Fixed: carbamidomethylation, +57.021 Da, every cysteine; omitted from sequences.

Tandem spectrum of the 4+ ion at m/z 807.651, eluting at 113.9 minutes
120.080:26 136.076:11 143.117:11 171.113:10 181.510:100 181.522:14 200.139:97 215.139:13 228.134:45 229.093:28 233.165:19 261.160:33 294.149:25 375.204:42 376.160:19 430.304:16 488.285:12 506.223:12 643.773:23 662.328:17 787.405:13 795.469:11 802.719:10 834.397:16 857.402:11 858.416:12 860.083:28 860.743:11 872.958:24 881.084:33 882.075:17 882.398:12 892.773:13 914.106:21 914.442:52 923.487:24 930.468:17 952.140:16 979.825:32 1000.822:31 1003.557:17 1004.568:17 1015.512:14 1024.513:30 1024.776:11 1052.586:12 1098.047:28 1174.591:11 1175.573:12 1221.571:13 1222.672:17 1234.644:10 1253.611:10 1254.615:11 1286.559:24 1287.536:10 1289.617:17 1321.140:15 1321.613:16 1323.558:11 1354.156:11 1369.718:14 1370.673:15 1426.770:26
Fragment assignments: 294.149: y(2) +M[Oxidation]K | 506.223: y(4) +PD | 662.328: y(5) +R | 1221.571: y(9) | 857.402: y(21)(3+) | 1321.140: y(22)(2+) +A | 881.084: y(22)(3+) | 1370.673: y(23)(2+) +V | 914.106: y(23)(3+) | 1000.822: y(25)(3+) +FL | 228.134: b(2) +NI | 375.204: b(3) +F | 488.285: b(4) +L | 200.139: a(2) | 120.080: imm. F | 914.442: y(23)(3+) iso1
Hits:
1. NIFLVAATLRPETM[Oxidation]FGQTNCWVRPDM[Oxidation]K [90%]
Modified residues: oxidation on M14 and oxidation on M26
Formula: C142H223N39O41S3
Theoretical neutral mass: 3226.5726 Da
Share of listed intensity explained: 35%
Backbone bonds with an ion: 9 of 26
Protein: Leucine--tRNA ligase, cytoplasmic (LARS1, Q9P2J5)
Protein's organism: Homo sapiens
Neutral mass: 3226.575 Da
Order taken from the database: N1-I2, A7-T18, N19-V22, P24-D25, M26-K27
Likely also present: NNFSDTGNFGFGIQEHIDLGIK (3+), giving 229.093: b(2) | 376.160: b(3) | 430.304: y(4) | 795.469: y(7) | 1426.770: y(13)

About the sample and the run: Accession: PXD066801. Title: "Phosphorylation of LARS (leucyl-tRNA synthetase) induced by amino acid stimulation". Taxon: Homo sapiens. The study asks which post-translational modifications leucyl-tRNA synthetase (LARS) acquires when cells are stimulated with amino acids, linked to its lysosomal, mTORC1-activating role. FLAG-tagged LARS expressed in HEK293T cells was affinity-purified after 24 h amino acid starvation or after 1 h amino acid restimulation, and the LARS gel band was analysed for phosphorylation. Sample conditions: strain: HEK293T; material: cells; genotype: overexpression of FLAG-tagged LARS; extract: anti-FLAG affinity purification, in-gel digest of LARS band. Digestion of the proteins employed trypsin. The experiment used Orbitrap Eclipse as its mass spectrometer.